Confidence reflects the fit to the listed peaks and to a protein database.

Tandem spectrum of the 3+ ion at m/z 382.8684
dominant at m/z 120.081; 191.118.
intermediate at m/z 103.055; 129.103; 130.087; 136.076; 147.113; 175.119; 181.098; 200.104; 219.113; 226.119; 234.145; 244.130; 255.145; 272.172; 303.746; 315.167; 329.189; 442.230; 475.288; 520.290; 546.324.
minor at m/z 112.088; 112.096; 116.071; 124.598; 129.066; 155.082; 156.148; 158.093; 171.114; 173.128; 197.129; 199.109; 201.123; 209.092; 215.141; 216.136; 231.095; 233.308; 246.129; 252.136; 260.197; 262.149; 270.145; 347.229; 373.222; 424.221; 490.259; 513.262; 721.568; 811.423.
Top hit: KDPTANFTPR (near certain)
Chemical formula: C50H79N15O16
Theoretical neutral mass: 1145.5829 Da
Cleavages seen: 7 of 9
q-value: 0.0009
From protein: Glycogen phosphorylase (Glyp, Q9XTL9)
Location: 593-602
Organism: Drosophila melanogaster
Identified fragments: 112.088 immonium R-NH3; 120.081 immonium F; 158.093 y1-NH3; 171.114 int(PT-CO); 175.119 y1; 181.098 int(PT-H2O); 199.109 int(PT); 216.136 a2; 226.119 b2-H2O; 244.130 b2; 252.136 y4-NH3^2; 255.145 y2-NH3; 270.145 int(PTA); 272.172 y2; 373.222 y3; 424.221 b4-H2O; 442.230 b4; 513.262 b5; 520.290 y4

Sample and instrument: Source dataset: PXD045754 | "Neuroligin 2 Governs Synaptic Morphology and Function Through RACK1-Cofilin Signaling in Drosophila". The biological source of the sample is Drosophila melanogaster. Sample details: extract: affinity pull-down. Digestion enzyme: trypsin. Instrument and fragmentation method: Q Exactive, HCD.